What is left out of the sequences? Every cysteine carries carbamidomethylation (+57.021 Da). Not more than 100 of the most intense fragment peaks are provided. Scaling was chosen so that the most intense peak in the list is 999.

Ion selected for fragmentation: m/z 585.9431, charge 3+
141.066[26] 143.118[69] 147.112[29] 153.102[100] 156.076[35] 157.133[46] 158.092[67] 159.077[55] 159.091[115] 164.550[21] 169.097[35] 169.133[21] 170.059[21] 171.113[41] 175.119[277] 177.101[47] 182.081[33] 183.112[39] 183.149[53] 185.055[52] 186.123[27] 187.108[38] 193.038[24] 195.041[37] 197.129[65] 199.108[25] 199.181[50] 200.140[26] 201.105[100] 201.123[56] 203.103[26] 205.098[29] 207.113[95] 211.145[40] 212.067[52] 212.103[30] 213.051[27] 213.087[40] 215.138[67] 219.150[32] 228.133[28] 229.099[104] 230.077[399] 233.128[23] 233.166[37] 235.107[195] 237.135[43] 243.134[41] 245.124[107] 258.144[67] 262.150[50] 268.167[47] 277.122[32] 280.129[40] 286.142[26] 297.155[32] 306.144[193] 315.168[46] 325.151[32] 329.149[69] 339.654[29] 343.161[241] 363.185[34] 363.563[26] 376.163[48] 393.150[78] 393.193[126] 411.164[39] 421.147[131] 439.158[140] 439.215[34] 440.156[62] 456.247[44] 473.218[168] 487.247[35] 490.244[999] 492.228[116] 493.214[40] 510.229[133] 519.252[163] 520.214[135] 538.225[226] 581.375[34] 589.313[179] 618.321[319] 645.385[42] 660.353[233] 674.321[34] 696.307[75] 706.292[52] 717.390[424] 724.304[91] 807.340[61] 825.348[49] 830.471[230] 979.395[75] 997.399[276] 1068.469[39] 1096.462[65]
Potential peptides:
1) EGDHVWTGDVAVPMSR [99%]
Elemental formula: C75H114N22O25S | Theoretical neutral mass: 1754.8046 Da | Mass error: +1.6 ppm | Intensity explained: 50% | Organism: Madurella mycetomatis | Measured neutral mass: 1754.807 Da | Stretches of unproven order: E1-H4, G8-D9
Ions assigned: 143.118 -> internal VA-CO, 158.092 -> y1-NH3, 159.077 -> a2, 159.091 -> imm. W, 169.133 -> internal VP-CO, 171.113 -> internal VA, 175.119 -> y1, 197.129 -> internal VP, 201.105 -> internal PM-CO, 229.099 -> internal PM, 237.135 -> internal HV, 245.124 -> y2-NH3, 262.150 -> y2, 268.167 -> internal AVP, 286.142 -> internal DVA, 376.163 -> y3-NH3, 393.193 -> y3, 411.164 -> a4, 421.147 -> b4-H2O, 439.158 -> b4, 473.218 -> y4-NH3, 490.244 -> y4, 510.229 -> a5, 520.214 -> b5-H2O, 538.225 -> b5, 589.313 -> y5, 660.353 -> y6, 696.307 -> a6, 706.292 -> b6-H2O, 724.304 -> b6, 807.340 -> b7-H2O, 825.348 -> b7, 979.395 -> b9-H2O, 997.399 -> b9, 1068.469 -> a10, 1096.462 -> b10
Probable second peptide in the scan: DNLLVVGTADR, charge 2, m/z 586.82; its peaks: 230.077 -> b2, 343.161 -> b3, 456.247 -> b4, 519.252 -> y5, 618.321 -> y6, 717.390 -> y7, 830.471 -> y8

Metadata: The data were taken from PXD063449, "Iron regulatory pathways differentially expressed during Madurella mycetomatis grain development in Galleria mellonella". Sample from Madurella mycetomatis. The sample: strain: MM55; material: mycelia; treatment: iron limitation; time: 7 days; medium: iron-deplete yeast nitrogen base with glucose and glutamine, pH 6.5; extract: SDS lysate, FASP tryptic digest. Digested with trypsin. The instrument was Q Exactive, and the fragmentation method was HCD.